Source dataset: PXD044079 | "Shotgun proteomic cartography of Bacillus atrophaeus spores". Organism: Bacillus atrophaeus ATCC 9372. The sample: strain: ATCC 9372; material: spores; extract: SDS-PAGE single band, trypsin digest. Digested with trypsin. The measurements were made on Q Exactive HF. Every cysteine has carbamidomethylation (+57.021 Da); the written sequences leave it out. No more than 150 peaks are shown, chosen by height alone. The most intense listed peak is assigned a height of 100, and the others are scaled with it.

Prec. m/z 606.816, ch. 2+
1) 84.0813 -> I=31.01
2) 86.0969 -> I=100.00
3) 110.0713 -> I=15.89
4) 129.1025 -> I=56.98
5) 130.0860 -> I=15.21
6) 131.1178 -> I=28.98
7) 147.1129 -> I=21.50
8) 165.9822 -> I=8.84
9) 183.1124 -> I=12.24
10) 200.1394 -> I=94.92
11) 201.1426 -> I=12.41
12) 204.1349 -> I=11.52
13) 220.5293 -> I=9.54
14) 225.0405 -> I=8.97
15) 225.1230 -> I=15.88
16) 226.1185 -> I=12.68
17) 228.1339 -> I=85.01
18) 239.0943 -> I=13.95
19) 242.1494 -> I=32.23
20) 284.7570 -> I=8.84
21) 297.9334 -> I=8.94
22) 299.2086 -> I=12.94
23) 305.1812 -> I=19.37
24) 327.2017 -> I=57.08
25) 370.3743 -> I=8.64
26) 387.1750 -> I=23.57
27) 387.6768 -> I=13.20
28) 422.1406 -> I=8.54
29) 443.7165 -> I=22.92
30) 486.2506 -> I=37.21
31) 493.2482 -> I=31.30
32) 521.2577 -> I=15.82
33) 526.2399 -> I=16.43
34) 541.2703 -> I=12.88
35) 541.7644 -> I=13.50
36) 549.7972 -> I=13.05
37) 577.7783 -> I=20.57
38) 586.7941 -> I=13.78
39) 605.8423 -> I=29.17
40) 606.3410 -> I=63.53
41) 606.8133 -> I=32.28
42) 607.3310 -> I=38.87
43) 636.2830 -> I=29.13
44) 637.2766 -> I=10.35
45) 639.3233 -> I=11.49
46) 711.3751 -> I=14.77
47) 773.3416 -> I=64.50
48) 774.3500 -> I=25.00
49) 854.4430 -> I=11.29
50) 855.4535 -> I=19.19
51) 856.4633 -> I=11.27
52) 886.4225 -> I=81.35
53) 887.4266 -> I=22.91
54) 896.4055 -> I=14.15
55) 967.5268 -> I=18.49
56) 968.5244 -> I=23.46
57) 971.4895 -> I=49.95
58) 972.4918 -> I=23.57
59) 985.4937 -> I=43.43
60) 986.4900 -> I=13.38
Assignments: 86.0969 -> immonium L/I | 200.1394 -> a2 | 228.1339 -> b2 | 886.4225 -> y8 | 773.3416 -> y7 | 327.2017 -> b3 | 129.1025 -> y1-H2O | 985.4937 -> y9 | 606.8133 -> precursor++ | 493.2482 -> y9++ | 84.0813 -> immonium K-NH3 | 636.2830 -> y6 | 774.3500 -> y7 iso1 | 387.1750 -> y7++ | 443.7165 -> y8++ | 887.4266 -> y8 iso1 | 147.1129 -> y1 | 305.1812 -> y3 | 110.0713 -> immonium H | 521.2577 -> y5 | 130.0860 -> y1-NH3 | 986.4900 -> y9 iso1 | 387.6768 -> y7++ iso1 | 549.7972 -> y10++ | 299.2086 -> a3 | 201.1426 -> a2 iso1 | 204.1349 -> y2
Best match: NLVLHDSETGK, very high
Calculated mass: 1211.6146 Da
Backbone bonds with an ion: 9 of 10
From protein: 2-oxoglutarate dehydrogenase E1 component (sucA, A0ABM5LXN8)
Residues: 631-641
Protein's organism: Bacillus atrophaeus
Precursor neutral mass: 1211.617 Da